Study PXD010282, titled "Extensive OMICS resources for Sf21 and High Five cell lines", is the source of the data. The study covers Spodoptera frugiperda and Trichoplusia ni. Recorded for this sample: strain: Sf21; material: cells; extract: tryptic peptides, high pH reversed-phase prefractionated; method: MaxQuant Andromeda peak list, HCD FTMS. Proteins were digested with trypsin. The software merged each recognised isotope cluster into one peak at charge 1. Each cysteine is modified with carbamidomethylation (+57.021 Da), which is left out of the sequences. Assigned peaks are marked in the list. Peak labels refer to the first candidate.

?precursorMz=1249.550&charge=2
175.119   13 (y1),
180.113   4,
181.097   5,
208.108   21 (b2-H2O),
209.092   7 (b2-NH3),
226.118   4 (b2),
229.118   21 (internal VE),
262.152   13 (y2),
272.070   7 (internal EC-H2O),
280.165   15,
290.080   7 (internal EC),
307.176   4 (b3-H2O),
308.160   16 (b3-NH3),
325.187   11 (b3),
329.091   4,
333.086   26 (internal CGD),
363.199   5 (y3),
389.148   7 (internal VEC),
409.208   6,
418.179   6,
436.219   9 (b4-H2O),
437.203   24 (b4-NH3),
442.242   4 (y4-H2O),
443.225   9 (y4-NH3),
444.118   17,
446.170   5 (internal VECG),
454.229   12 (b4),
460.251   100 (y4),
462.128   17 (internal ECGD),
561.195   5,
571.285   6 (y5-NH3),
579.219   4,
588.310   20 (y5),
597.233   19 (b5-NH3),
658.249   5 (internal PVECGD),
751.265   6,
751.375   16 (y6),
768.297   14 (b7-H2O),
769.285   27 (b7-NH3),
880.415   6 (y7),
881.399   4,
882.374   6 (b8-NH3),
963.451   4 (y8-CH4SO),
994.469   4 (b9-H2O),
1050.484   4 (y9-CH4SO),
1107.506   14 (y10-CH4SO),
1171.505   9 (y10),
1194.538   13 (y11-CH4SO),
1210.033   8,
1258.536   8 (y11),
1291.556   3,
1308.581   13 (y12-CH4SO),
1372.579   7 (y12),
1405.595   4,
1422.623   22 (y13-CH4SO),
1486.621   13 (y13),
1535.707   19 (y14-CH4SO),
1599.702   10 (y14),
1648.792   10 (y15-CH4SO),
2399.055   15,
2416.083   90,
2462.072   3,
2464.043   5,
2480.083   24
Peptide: QPVECGDILNNSGSM(ox)EYQPTSR
Confidence: 99%
Other contenders: none in contention
Modifications: oxidation on M15
Calculated mass: 2497.0850 Da
Intensity explained: 73%
Backbone bonds with an ion: 15 of 21